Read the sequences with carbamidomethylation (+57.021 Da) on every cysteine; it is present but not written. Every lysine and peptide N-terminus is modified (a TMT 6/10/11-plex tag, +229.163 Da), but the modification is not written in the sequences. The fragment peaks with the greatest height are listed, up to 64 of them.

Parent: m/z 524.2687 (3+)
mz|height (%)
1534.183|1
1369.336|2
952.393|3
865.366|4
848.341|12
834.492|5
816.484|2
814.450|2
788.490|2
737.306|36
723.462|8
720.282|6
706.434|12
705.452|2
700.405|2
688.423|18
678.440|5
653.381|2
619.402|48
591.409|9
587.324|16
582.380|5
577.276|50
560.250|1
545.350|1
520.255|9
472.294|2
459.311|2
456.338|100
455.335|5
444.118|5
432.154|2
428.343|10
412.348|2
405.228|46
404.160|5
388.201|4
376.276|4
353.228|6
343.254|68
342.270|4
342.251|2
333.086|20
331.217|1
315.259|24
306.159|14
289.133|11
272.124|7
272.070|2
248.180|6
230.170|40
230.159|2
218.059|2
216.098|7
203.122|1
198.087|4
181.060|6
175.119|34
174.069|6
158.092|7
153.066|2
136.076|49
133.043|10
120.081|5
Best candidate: ILYSQCGDVMR
Estimated confidence: confident, 99%
Molecular formula: C64[13C]4H112N17[15N]O20S2 | Calculated monoisotopic mass: 1569.7846 Da | Precursor error: -0.2 ppm | Intensity explained: 86% | Backbone bonds with an ion: 10 of 10 | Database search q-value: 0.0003 | Neutral mass: 1569.784 Da | Residues the ladder does not order: none
Fragment annotation: 175.119: y1, 306.159: y2, 405.228: y3, 520.255: y4, 577.276: y5, 737.306: y6, 865.366: y7, 952.393: y8, 343.254: b1, 456.338: b2, 619.402: b3, 706.434: b4, 834.492: b5, 158.092: y1-NH3, 289.133: y2-NH3, 388.201: y3-NH3, 560.250: y5-NH3, 720.282: y6-NH3, 848.341: y7-NH3, 688.423: b4-H2O, 816.484: b5-H2O, 315.259: a1, 428.343: a2, 591.409: a3, 678.440: a4, 198.087: internal SQ-H2O, 216.098: internal SQ, 218.059: internal CG, 272.124: internal GDV, 333.086: internal CGD, 432.154: internal CGDV, 133.043: C(cam) immonium, 136.076: Y immonium, 230.170: tag ion

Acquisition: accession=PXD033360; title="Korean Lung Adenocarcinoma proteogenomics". The sample was obtained from Homo sapiens. Experimental condition: material: lung tissue; clinical group: never-smoker lung adenocarcinoma without EGFR or ALK alteration; extract: tryptic peptides, high-pH reversed-phase fraction, global proteome; fraction: 8. The sample was digested using trypsin. Precursors were fragmented using HCD; instrument: Q Exactive.